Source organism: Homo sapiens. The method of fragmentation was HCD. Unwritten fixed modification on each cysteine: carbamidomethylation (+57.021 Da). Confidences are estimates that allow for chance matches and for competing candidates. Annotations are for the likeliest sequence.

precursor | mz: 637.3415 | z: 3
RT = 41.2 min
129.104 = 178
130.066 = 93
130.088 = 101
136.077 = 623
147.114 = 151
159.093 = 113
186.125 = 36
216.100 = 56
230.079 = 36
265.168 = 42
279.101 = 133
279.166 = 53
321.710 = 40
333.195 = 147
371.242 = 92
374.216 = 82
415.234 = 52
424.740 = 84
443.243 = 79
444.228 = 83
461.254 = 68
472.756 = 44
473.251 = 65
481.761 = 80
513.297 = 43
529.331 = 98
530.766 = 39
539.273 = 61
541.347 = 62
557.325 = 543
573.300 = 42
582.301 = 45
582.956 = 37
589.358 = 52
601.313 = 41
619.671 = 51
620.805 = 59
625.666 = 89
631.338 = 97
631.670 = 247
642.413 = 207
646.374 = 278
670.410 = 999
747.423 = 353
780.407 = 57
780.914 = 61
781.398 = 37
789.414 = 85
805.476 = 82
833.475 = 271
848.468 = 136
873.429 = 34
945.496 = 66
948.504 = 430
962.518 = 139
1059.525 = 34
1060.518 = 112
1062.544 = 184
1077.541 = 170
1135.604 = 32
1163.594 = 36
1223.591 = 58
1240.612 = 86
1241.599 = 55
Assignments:
y1-H2O: 129.10
y1-NH3: 130.09
Y immonium: 136.08
y1: 147.11
W immonium: 159.09
b3++: 186.13
int NT: 216.10
int DN: 230.08
int YD: 279.10
b4++: 279.17
y2: 333.20
b3: 371.24
y6++: 374.22
int TGKQ: 415.23
y7++: 424.74
y3-H2O: 443.24
y3-NH3: 444.23
y3: 461.25
y8-H2O++: 472.76
y8-NH3++: 473.25
y8++: 481.76
a4: 529.33
y9-NH3++: 530.77
y9++: 539.27
b4: 557.33
b9-H2O++: 573.30
b9++: 582.30
y10++: 620.81
parent-H2O+++: 631.34
parent-NH3+++: 631.67
a5: 642.41
y5: 646.37
b5: 670.41
y6: 747.42
b13-H2O++: 780.41
b13-H2O++ M+1: 780.91
b13++: 789.41
a6: 805.48
b6: 833.48
y7: 848.47
y8-NH3: 945.50
b7: 948.50
y8: 962.52
y9-H2O: 1059.53
y9-NH3: 1060.52
b8: 1062.54
y9: 1077.54
a9: 1135.60
b9: 1163.59
y10-NH3: 1223.59
y10: 1240.61
Candidate: RITWLYDNTTGKQWK
Probability correct: 0.99
Alternatives: none found
Monoisotopic mass: 1908.9846 Da; Precursor error: +9.4 ppm; Share of listed intensity explained: 92%; Bond coverage: 11 of 14; Species: Homo sapiens; Neutral mass: 1909.003 Da; Residues whose order the peaks leave open: R1-T3, G11-K12